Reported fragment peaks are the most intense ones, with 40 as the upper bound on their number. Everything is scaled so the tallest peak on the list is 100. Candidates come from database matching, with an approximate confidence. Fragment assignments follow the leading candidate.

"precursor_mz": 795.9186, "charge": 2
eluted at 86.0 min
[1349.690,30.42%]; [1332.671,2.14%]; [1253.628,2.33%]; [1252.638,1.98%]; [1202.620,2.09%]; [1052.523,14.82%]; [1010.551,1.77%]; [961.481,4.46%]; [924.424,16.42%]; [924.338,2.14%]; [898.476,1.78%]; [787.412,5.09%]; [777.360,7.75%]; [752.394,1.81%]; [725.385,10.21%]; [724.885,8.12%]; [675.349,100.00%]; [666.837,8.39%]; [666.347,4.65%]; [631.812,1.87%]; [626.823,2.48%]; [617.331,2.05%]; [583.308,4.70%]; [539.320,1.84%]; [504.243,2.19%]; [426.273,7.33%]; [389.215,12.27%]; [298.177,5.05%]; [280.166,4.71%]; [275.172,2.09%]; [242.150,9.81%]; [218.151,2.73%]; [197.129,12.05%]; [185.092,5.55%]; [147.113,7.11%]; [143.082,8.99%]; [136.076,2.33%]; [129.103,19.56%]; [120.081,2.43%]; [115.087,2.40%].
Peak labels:
a2 115.087
F immonium 120.081
y1-H2O 129.103
b2 143.082
y1 147.113
internal PS 185.092
internal VP 197.129
y2 218.151
b3 242.150
y3 275.172
internal PSI-H2O 280.166
internal PSI 298.177
y4 389.215
internal PSIK 426.273
y5 504.243
b6 539.320
y10++ 583.308
y6 617.331
y11++ 626.823
y12-H2O++ 666.347
y12-NH3++ 666.837
y12++ 675.349
y13++ 724.885
y13++ isotope 725.385
y7 777.360
prec-NH3++ 787.412
y8 924.424
y9 1052.523
b11 1202.620
y11 1252.638
y12-NH3 1332.671
y12 1349.690
Assignment: AAVPSIKFC[+57.0215]LDNGAK, probability 99%
Molecular formula: C70H115N19O21S | Calculated monoisotopic mass: 1589.8236 Da | Precursor error: -0.6 ppm | Explained intensity: 95% | Protein match: Phosphoglycerate kinase 1 (PGK1, P00558) | Location: 42-56 | Organism: Homo sapiens | Order taken from the database: none

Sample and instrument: Sample species: Homo sapiens. Conditions of this sample: strain: K562; material: cytoplasmic fraction; extract: total protein; method: nanoLC-MS/MS Q Exactive Plus, data-dependent; fraction: unfractionated. The digest was prepared with trypsin. MS/MS fragmentation: HCD.